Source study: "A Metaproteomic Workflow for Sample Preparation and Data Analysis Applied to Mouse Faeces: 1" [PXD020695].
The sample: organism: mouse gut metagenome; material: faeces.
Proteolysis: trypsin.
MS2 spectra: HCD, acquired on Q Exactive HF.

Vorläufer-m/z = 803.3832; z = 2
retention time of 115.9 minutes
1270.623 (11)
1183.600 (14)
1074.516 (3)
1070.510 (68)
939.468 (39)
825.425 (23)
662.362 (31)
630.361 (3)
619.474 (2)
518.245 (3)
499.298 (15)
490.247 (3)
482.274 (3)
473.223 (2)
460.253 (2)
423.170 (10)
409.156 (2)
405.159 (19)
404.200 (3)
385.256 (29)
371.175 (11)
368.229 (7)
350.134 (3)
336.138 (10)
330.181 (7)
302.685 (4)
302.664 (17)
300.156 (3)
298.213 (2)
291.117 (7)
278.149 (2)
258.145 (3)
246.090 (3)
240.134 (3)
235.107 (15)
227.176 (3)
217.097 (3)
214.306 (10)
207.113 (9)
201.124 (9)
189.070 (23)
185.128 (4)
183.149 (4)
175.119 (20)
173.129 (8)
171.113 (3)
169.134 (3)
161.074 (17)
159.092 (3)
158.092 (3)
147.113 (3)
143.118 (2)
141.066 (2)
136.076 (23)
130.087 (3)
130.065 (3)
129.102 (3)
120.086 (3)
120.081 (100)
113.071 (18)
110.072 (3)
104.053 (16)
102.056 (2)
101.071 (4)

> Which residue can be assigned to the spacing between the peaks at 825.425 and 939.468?
Delta = 114.043; match: asparagine (N) (residue mass 114.043).

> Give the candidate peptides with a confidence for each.
1. GMFSIMNYYNPLR (0.99)

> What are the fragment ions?
104.053 imm M, 120.081 imm F, 136.076 imm Y, 158.092 y1-NH3, 161.074 a2, 173.129 int(SI-CO), 175.119 y1, 189.070 b2, 201.124 int(SI), 207.113 int(FS-CO), 217.097 int(FS-H2O), 235.107 int(FS), 246.090 int(MN), 336.138 b3, 368.229 y3-NH3, 385.256 y3, 405.159 b4-H2O, 409.156 int(MNY), 423.170 b4, 482.274 y4-NH3, 499.298 y4, 518.245 b5-H2O, 662.362 y5, 825.425 y6, 939.468 y7, 1070.510 y8, 1183.600 y9, 1270.623 y10

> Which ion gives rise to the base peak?
m/z 120.081: imm F, the immonium ion of phenylalanine.

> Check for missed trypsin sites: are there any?
The peptide contains none.